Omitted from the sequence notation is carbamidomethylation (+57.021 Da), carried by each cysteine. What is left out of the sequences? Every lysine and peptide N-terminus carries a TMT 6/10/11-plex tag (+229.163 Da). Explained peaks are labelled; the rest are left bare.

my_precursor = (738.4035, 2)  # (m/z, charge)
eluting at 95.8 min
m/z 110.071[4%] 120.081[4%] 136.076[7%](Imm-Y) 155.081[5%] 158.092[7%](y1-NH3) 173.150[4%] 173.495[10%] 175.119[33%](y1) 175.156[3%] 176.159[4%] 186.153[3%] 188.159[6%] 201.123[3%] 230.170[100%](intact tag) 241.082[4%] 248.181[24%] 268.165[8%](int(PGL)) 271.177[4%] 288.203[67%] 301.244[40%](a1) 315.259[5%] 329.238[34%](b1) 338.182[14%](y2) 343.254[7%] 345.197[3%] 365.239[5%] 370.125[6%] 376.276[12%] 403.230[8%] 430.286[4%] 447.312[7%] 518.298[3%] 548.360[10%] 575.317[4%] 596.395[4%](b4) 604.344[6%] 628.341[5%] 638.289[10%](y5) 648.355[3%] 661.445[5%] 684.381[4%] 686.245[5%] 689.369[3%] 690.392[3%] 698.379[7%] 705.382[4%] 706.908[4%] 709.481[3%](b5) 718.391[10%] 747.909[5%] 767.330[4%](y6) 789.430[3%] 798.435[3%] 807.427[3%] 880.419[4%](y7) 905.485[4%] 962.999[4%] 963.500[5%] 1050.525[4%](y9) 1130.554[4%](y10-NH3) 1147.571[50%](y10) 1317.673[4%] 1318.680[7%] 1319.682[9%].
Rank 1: VPGLIEGNEYR (confident)
Theoretical neutral mass: 1474.7983 Da | Error: -4.0 ppm | Explained intensity: 50% | Bonds covered: 7 of 10 | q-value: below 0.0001 | Measured neutral mass: 1474.792 Da | Order taken from the database: G3-L4, G7-E9

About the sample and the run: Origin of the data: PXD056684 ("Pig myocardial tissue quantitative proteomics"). The material is from Sus scrofa domesticus. Experimental condition: strain: Large White; material: myocardial tissue. enzyme=trypsin. The mass spectrometer used was Orbitrap Fusion, with HCD as the fragmentation method.